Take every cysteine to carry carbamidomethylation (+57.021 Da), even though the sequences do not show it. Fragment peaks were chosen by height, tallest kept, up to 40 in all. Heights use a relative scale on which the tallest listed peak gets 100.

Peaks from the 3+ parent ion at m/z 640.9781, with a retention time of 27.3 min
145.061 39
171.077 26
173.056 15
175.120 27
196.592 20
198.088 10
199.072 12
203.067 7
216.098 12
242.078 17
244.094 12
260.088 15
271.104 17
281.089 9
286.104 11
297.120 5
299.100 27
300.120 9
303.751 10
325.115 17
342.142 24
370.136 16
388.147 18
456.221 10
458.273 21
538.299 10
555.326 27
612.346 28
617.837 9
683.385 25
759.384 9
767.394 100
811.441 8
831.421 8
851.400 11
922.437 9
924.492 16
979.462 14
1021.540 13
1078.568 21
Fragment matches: 145.061 (a2), 171.077 (internal P(+15.99)G), 173.056 (b2), 175.120 (y1), 198.088 (internal SGA-H2O), 203.067 (internal DS), 216.098 (internal SGA), 242.078 (b3-H2O), 260.088 (b3), 299.100 (b4-H2O), 300.120 (internal P(+15.99)GE), 370.136 (b5-H2O), 388.147 (b5), 456.221 (internal P(+15.99)GER), 458.273 (y4), 538.299 (y5-NH3), 555.326 (y5), 612.346 (y6), 617.837 (y13²⁺), 683.385 (y7), 767.394 (y16²⁺), 811.441 (y9), 831.421 (y18²⁺), 924.492 (y10), 1021.540 (y11), 1078.568 (y12)
Leading candidate: GDSGAP(+15.99)GERGPP(+15.99)GAAGPP(+15.99)GLR
Posterior probability: 70%
Measured neutral mass: 1919.912 Da

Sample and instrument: Organism(s): Equus caballus. Sample details: material: dental pulp of cheek tooth; extract: guanidine hydrochloride extract. The digesting enzyme was trypsin. Spectra were acquired on Q Exactive HF.